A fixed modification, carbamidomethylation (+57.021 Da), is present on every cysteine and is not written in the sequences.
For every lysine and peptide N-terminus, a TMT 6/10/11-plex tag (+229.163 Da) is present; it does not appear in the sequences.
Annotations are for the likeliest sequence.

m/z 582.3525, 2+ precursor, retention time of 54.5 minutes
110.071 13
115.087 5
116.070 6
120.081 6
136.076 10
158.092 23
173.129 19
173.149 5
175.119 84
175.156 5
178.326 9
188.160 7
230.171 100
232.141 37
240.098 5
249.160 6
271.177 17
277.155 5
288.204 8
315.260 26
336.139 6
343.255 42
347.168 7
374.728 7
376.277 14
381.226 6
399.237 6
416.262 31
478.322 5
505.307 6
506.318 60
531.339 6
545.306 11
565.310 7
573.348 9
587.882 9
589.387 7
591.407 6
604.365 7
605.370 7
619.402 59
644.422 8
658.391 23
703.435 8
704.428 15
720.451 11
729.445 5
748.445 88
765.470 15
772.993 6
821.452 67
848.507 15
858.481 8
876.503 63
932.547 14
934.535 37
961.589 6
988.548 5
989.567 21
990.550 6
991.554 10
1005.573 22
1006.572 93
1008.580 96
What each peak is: 136.076 -> Imm-Y | 158.092 -> y1-NH3 | 175.119 -> y1 | 230.171 -> cleaved tag | 249.160 -> internal-YL-CO | 271.177 -> y2-NH3 | 277.155 -> internal-YL | 288.204 -> y2 | 315.260 -> a1 | 343.255 -> b1 | 399.237 -> y3-NH3 | 416.262 -> y3 | 478.322 -> a2 | 506.318 -> b2 | 545.306 -> y4 | 573.348 -> precursor-H2O^2+ | 591.407 -> a3 | 619.402 -> b3 | 658.391 -> y5 | 720.451 -> a4 | 748.445 -> b4 | 821.452 -> y6 | 848.507 -> a5 | 876.503 -> b5
Leading candidate: LYLEQLR
ID confidence: 99%
Theoretical neutral mass: 1162.6913 Da
Matched intensity: 57%
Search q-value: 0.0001
Source protein: U3 small nucleolar RNA-interacting protein 2 (RRP9, O43818)
Position in protein: 85-91
Protein's organism: Homo sapiens
Order not fixed by the main ion series: none

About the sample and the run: Sampled organism(s): Homo sapiens. Sample conditions: material: cultured cells. The proteins were cleaved with trypsin. Precursors were fragmented using HCD; instrument: Orbitrap Fusion Lumos.